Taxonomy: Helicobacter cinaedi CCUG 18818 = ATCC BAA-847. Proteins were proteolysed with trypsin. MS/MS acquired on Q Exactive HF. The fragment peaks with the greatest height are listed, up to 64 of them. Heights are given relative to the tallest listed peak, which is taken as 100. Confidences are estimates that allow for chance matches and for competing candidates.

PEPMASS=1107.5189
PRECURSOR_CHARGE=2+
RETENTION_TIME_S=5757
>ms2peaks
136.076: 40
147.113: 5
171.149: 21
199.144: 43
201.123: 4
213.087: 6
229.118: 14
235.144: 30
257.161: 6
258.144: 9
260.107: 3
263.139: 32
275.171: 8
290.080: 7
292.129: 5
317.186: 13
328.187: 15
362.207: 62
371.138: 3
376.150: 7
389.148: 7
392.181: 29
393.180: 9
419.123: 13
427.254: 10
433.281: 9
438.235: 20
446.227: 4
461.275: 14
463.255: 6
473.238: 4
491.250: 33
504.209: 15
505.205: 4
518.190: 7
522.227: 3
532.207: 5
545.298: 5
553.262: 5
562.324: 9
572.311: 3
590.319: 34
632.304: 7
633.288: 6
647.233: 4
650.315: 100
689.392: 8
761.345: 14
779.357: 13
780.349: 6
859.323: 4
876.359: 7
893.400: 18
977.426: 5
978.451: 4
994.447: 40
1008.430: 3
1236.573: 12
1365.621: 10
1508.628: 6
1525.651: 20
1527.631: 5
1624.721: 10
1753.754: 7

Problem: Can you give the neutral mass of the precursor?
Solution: The neutral mass is 2213.023 Da, from (m/z − 1.00728) × 2.

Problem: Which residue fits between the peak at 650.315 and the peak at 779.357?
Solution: The separation is 129.042, consistent with glutamate (E) at residue mass 129.043.

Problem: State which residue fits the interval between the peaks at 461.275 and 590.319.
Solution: Gap 129.044: glutamate (E), residue mass 129.043.

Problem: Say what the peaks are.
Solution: {"y1 +K": 147.113, "y2 +Q": 275.171, "y3 +Y": 438.235, "y4 +D": 553.262, "y5 +P": 650.315, "y6 +E": 779.357, "y7 +N": 893.400, "y8 +T": 994.447, "y10 +EI": 1236.573, "y11 +E": 1365.621, "y12 +C[Carbamidomethyl]": 1525.651, "y13 +V": 1624.721, "y14 +E": 1753.754, "b2 +VV": 199.144, "b3 +Y": 362.207, "b4 +V": 461.275, "b5 +E": 590.319, "b6 +V": 689.392, "b8 +C[Carbamidomethyl]E": 978.451, "y2-H2O": 257.161, "y2-NH3": 258.144, "y5-H2O": 632.304, "y5-NH3": 633.288, "y6-H2O": 761.345, "y8-NH3": 977.426, "y12-NH3": 1508.628, "b5-H2O": 572.311, "a2": 171.149, "a4": 433.281, "a5": 562.324, "int. VE-CO": 201.123, "int. PD": 213.087, "int. VE": 229.118, "int. VY-CO": 235.144, "int. VC[Carbamidomethyl]": 260.107, "int. VY": 263.139, "int. C[Carbamidomethyl]E": 290.080, "int. YQ": 292.129, "int. VEV": 328.187, "int. EVC[Carbamidomethyl]-H2O": 371.138, "int. PDY": 376.150, "int. EVC[Carbamidomethyl]": 389.148, "int. YVE": 392.181, "int. C[Carbamidomethyl]EE": 419.123, "int. VYVE": 491.250, "int. PDYQ": 504.209, "int. EVC[Carbamidomethyl]E": 518.190, "int. C[Carbamidomethyl]EEI": 532.207, "Imm-Y": 136.076}

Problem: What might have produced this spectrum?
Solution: VVYVEVC[Carbamidomethyl]EEITNEPDYQK
Estimated confidence: firm, 99%

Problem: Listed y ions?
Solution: y1, y2, y3, y4, y5, y6, y7, y8, y10, y11, y12, y13 and y14.

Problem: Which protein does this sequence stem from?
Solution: Thiol peroxidase (tpx, A0AAI8MN53), residues 142 to 159.

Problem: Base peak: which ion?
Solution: m/z 650.315 is y5: the last 5 residues (PDYQK), charge 1+.